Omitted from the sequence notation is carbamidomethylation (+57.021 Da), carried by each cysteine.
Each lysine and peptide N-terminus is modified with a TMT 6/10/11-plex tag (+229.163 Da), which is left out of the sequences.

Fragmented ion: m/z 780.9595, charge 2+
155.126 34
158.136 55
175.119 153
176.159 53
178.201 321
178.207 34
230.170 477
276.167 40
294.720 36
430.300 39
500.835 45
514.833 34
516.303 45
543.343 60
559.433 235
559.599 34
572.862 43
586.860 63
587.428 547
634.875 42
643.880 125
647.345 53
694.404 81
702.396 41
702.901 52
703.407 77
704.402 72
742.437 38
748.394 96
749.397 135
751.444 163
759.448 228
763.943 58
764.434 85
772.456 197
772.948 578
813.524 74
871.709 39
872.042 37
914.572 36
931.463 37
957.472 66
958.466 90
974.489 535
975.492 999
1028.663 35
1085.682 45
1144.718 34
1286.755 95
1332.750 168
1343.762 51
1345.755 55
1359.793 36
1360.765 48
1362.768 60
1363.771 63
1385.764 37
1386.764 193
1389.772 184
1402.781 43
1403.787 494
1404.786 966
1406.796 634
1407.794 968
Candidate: KPETLGSNTR
Conf.: 0.99
Not ruled out: none
Modified residues: only the fixed ones
Chemical formula: C61[13C]8H119N17[15N]2O21
Monoisotopic mass: 1559.9037 Da
Mass error: +0.5 ppm
Share of listed intensity explained: 22%
Backbone bonds with an ion: 5 of 9
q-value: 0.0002
From protein: UDP-glucuronosyltransferase (Ugt2b34, Q8K154)
Residues: 346-355
Protein's organism: Mus musculus
Measured neutral mass: 1559.904 Da
Identified fragments:
155.126 34 ?
158.136 55 ?
175.119 153 y1
176.159 53 ?
178.201 321 ?
178.207 34 ?
230.170 477 tag ion
276.167 40 y2
294.720 36 ?
430.300 39 ?
500.835 45 ?
514.833 34 ?
516.303 45 ?
543.343 60 ?
559.433 235 a1
559.599 34 ?
572.862 43 ?
586.860 63 ?
587.428 547 b1
634.875 42 ?
643.880 125 ?
647.345 53 y6
694.404 81 ?
702.396 41 ?
702.901 52 ?
703.407 77 ?
704.402 72 ?
742.437 38 ?
748.394 96 y7
749.397 135 ?
751.444 163 ?
759.448 228 ?
763.943 58 ?
764.434 85 ?
772.456 197 ?
772.948 578 ?
813.524 74 b3
871.709 39 ?
872.042 37 ?
914.572 36 b4
931.463 37 ?
957.472 66 y9-NH3
958.466 90 ?
974.489 535 y9
975.492 999 ?
1028.663 35 ?
1085.682 45 ?
1144.718 34 ?
1286.755 95 ?
1332.750 168 ?
1343.762 51 ?
1345.755 55 ?
1359.793 36 ?
1360.765 48 ?
1362.768 60 ?
1363.771 63 ?
1385.764 37 ?
1386.764 193 ?
1389.772 184 ?
1402.781 43 ?
1403.787 494 ?
1404.786 966 ?
1406.796 634 ?
1407.794 968 ?

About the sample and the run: The sample is from Mus musculus. Recorded for this sample: run type: fraction series; material: liver; genotype: Hlcs floxed; time: 24 h fasted; tmt mix: eGFP-injected control and iCre-injected Hlcs liver knockout; fraction: 6. Proteolytic enzyme: trypsin. Mass spectrometer: Orbitrap Fusion Lumos. Fragmentation method: HCD.